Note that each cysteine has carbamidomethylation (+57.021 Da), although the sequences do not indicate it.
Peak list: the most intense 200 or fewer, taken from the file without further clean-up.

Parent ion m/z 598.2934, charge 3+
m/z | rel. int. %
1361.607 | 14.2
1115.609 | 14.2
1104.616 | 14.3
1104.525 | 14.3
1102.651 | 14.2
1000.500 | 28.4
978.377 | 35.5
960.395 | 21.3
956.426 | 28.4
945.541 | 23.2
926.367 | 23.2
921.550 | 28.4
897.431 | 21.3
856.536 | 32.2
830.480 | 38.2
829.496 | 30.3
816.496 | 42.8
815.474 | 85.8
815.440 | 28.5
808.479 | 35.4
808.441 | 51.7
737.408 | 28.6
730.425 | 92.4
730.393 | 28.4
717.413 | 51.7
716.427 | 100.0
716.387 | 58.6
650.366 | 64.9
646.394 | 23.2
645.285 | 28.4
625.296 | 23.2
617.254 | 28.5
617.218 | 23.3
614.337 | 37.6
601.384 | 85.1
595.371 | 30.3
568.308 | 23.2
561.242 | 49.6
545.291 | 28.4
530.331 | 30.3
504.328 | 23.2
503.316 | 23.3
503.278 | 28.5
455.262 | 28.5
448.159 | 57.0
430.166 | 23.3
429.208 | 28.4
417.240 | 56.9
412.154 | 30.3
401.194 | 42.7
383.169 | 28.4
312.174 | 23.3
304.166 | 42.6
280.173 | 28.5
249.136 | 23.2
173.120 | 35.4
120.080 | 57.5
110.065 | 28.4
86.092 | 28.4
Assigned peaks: 304.166 -> y(2)+; 417.240 -> y(3)+; 530.331 -> y(4)+; 716.387 -> y(6)+; 815.474 -> y(7)+; 1104.525 -> y(9)+; 448.159 -> b(4)+; 561.242 -> b(5)+; 978.377 -> b(8)+
Peptide matches:
- NSMDIQCEVDALLER (good)
Calculated monoisotopic mass: 1791.8131 Da
Precursor error: +25.2 ppm
Bonds covered: 8 of 14
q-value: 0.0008
Order not shown by the fragments: N1-D4, C7-E8, D10-A11, E14-R15

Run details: The sample was taken from Homo sapiens. Deep proteome profiling of a human induced pluripotent stem cell line by single-shot LC-MS/MS on a two-meter monolithic silica C18 capillary column without prefractionation. there are no experimental groups. The sample: strain: 414C2 induced pluripotent stem cell line; material: cells. Digestion enzyme: trypsin. Tandem mass spectra were obtained on TripleTOF 5600.